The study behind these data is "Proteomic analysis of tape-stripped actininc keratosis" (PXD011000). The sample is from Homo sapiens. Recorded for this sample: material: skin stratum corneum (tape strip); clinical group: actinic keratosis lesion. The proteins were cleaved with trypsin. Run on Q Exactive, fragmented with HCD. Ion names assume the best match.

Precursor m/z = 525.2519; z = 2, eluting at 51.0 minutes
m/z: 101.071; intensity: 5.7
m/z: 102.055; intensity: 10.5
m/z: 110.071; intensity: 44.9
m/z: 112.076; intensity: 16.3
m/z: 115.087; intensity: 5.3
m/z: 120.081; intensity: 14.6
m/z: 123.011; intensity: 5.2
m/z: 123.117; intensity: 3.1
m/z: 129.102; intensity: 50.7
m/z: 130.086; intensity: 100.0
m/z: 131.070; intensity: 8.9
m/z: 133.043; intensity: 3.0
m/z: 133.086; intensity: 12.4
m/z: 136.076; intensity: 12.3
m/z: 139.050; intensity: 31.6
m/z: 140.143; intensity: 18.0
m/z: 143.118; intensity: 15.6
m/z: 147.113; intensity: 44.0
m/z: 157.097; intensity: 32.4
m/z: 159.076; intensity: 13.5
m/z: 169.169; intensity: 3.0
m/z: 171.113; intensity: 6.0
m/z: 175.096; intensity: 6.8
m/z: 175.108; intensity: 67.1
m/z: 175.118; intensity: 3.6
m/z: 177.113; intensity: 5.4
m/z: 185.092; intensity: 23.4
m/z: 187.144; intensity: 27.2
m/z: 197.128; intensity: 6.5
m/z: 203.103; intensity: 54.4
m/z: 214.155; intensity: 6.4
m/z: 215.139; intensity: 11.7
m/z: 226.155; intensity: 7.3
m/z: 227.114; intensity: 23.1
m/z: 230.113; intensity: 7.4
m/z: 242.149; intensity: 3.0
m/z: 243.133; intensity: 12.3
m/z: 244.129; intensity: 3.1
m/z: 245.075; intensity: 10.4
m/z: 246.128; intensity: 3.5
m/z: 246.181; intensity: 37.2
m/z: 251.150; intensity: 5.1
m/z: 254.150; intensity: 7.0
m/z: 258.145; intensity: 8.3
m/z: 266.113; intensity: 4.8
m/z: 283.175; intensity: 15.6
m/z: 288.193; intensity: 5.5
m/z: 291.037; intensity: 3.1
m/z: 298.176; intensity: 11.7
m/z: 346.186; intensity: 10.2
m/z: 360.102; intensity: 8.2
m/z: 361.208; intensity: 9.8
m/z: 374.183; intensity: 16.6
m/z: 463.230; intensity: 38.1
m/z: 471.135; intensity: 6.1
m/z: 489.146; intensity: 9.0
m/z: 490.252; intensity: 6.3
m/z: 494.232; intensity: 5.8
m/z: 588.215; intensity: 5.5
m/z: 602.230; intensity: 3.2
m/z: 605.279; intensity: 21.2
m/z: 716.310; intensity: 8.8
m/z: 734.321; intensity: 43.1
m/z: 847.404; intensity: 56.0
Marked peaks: y(1) +K 147.113; y(2) +V 246.181; y(3) +D 361.208; y(4) +E 490.252; y(5) +D 605.279; y(6) +E 734.321; y(7) +I 847.404; b(2) +TT 203.103; y(1)-18 129.102; y(1)-17 130.086; y(6)-18 716.310; b(2)-18 185.092; b(3)-18 298.176; a(2) 175.108; a(3) 288.193; internal TI-28 187.144; internal TI-18 197.128; internal TI 215.139; internal IE 243.133; internal ED 245.075; internal DED 360.102; internal EDED 489.146; imm(E) 102.055
Rank 1: TTIEDEDVK, very strong
PTMs: none | Matched intensity: 58% | Bonds covered: 7 of 8 | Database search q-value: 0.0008 | From protein: Calcium/calmodulin-dependent protein kinase type II subunit delta (CAMK2D, Q13557) | Position in protein: 336-344 | Order not fixed by the main ion series: none